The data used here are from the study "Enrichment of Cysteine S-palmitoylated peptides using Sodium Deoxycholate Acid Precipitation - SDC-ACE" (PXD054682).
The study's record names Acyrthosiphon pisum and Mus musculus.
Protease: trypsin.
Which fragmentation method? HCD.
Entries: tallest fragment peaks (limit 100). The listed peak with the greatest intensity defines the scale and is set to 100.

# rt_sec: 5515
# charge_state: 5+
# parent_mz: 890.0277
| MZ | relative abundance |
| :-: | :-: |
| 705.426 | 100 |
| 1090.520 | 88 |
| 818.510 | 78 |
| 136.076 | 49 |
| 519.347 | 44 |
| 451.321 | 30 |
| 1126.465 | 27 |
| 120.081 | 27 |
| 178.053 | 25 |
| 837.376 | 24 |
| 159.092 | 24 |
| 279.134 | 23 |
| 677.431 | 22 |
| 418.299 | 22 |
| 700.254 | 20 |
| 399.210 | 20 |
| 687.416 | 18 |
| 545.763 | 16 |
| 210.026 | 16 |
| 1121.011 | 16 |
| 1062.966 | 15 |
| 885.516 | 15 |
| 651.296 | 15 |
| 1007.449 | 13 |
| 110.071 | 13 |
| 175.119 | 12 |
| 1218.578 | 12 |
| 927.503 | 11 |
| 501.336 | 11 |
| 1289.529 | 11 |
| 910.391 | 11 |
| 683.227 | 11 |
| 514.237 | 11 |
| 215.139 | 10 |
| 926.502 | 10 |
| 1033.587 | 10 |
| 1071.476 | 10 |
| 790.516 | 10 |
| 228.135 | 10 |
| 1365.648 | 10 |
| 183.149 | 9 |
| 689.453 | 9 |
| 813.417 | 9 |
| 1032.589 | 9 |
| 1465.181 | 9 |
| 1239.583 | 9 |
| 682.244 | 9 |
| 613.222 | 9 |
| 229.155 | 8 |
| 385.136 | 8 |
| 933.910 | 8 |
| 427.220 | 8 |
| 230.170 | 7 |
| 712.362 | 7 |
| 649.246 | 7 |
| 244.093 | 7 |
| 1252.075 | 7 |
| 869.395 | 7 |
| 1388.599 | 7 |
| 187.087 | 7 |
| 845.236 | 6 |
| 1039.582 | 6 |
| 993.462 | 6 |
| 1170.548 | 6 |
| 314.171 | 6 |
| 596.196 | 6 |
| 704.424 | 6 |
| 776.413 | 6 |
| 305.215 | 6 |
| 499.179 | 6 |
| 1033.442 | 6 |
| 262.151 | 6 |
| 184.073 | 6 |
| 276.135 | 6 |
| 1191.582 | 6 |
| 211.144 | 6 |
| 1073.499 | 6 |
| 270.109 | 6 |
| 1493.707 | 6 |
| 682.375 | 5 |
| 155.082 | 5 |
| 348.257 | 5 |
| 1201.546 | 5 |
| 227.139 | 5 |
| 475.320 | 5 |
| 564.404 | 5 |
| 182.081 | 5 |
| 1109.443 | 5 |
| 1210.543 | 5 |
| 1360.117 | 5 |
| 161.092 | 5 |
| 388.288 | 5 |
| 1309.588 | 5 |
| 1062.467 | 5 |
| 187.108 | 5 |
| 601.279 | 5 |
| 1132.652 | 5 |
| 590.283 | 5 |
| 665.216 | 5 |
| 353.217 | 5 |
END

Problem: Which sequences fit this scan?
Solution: [TMTpro]-LTWIPGDDNNSPITDYVVQFEEDQFQPGVWHDHSR (0.99)

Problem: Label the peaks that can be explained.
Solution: y1 at 175.12; y2 at 262.15; y3 at 399.21; y4 at 514.24; y5 at 651.30; y6 at 837.38; y8 at 993.46; y9 at 1090.52; y9(2+) at 545.76; y10 at 1218.58; y11 at 1365.65; y12 at 1493.71; y14(2+) at 869.40; y15(2+) at 933.91; y16(2+) at 1007.45; y17(2+) at 1071.48; y18(2+) at 1121.01; y19(2+) at 1170.55; y20(2+) at 1252.08; y21(2+) at 1309.59; y22(2+) at 1360.12; y24(2+) at 1465.18; b1 at 418.30; b2 at 519.35; b3 at 705.43; b4 at 818.51; y9-NH3 at 1073.50; y10-NH3 at 1201.55; y10-NH3(2+) at 601.28; y17-H2O(2+) at 1062.47; y17-NH3(2+) at 1062.97; b2-H2O at 501.34; b3-H2O at 687.42; a3 at 677.43; a4 at 790.52; internal PG at 155.08; internal IP-CO at 183.15; internal IP at 211.14; internal IT at 215.14; internal VQ at 228.14; internal DQ at 244.09; internal PGD at 270.11; internal QF at 276.14; internal PGDD at 385.14; internal PITD at 427.22; internal PGDDN at 499.18; internal PITDY at 590.28; internal PGDDNN at 613.22; imm(H) at 110.07; imm(F) at 120.08; imm(Y) at 136.08; imm(W) at 159.09; tag ion at 305.22